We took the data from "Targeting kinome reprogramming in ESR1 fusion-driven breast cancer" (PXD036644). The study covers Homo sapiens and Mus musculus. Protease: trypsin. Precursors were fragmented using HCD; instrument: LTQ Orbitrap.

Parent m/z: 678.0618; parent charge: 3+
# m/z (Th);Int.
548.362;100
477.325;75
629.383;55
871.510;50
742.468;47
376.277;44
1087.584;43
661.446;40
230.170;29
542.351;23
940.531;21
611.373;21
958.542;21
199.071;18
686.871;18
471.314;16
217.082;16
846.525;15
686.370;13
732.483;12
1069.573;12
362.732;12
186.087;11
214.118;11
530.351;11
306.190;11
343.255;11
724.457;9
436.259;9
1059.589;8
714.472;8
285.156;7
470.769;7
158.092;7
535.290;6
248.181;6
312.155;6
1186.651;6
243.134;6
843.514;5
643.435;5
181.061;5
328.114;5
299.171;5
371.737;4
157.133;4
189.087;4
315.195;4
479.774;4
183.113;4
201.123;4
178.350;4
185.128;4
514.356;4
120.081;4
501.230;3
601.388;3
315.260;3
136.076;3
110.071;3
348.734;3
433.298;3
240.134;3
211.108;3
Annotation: 376.28: y1 +K(tmt), 477.33: y2 +T, 548.36: y3 +A, 661.45: y4 +L, 732.48: y5 +A, 846.53: y6 +N, 343.26: b1 +(tmt)-L, 471.31: b2 +Q, 542.35: b3 +A, 629.38: b4 +S, 742.47: b5 +L, 871.51: b6 +E, 958.54: b7 +S, 1087.58: b8 +E, 1186.65: b9 +V, 530.35: y3-H2O, 643.44: y4-H2O, 714.47: y5-H2O, 611.37: b4-H2O, 724.46: b5-H2O, 940.53: b7-H2O, 1069.57: b8-H2O, 315.26: a1, 514.36: a3, 601.39: a4, 843.51: a6, 1059.59: a8, 157.13: int. AL-CO, 158.09: int. NA-CO, 183.11: int. SL-H2O, 185.13: int. AL, 186.09: int. NA, 189.09: int. ES-CO, 199.07: int. ES-H2O, 201.12: int. SL, 214.12: int. VN, 217.08: int. ES, 243.13: int. LE, 285.16: int. VNA, 299.17: int. NAL, 230.17: whole tag
Ranked matches:
* (tmt)-LQASLESEVNALATK(tmt) (0.99)
Modifications: a TMT 6/10/11-plex tag on the N-terminus and a TMT 6/10/11-plex tag on K15
Chemical formula: C83[13C]8H156N20[15N]2O29
Calculated mass: 2031.1618 Da
Error: +0.9 ppm
Intensity explained: 85%
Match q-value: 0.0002
Measured neutral mass: 2031.164 Da